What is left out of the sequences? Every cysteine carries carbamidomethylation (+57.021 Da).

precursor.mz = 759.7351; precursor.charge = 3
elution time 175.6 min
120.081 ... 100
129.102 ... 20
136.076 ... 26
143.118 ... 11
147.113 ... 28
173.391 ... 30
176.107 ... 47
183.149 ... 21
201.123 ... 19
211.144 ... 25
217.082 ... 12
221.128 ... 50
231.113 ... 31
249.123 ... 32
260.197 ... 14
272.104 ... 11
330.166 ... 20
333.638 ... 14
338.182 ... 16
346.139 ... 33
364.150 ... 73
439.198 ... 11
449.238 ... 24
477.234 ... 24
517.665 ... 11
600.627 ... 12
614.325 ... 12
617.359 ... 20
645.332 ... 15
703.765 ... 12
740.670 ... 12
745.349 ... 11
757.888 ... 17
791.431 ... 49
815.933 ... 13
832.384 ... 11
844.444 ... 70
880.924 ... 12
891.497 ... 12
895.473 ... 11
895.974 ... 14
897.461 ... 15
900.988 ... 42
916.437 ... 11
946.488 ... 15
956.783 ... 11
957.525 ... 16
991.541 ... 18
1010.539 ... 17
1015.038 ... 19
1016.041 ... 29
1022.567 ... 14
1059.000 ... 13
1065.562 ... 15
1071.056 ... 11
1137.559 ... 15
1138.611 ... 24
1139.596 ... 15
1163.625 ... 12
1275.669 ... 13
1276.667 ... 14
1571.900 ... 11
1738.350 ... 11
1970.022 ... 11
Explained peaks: 147.113 y1, 260.197 y2, 791.431 y7, 991.541 y9, 1138.611 y10, 1275.669 y11, 815.933 y14²⁺, 844.444 y15²⁺, 900.988 y16²⁺, 957.525 y17²⁺, 1015.038 y18²⁺, 1065.562 y19²⁺, 249.123 b2, 364.150 b3, 477.234 b4, 1139.596 b10, 129.102 y1-H2O, 757.888 y13-NH3²⁺, 231.113 b2-H2O, 346.139 b3-H2O, 221.128 a2, 449.238 a4, 201.123 int. TV, 217.082 int. TD, 330.166 int. TDL, 120.081 immonium F, 1276.667 y11+i
Best candidate: FTDLIGVQQHFTVPASEFLK (99%)
Mods: none; Elemental formula: C107H161N25O30; Explained intensity: 58%; Order not fixed by the main ion series: V7-Q9, T12-V13, P14-F18

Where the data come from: Sample conditions: organism: human gut microbiota; material: fecal microbes (stool). Digested with trypsin. Data were collected with HCD fragmentation on Orbitrap Fusion.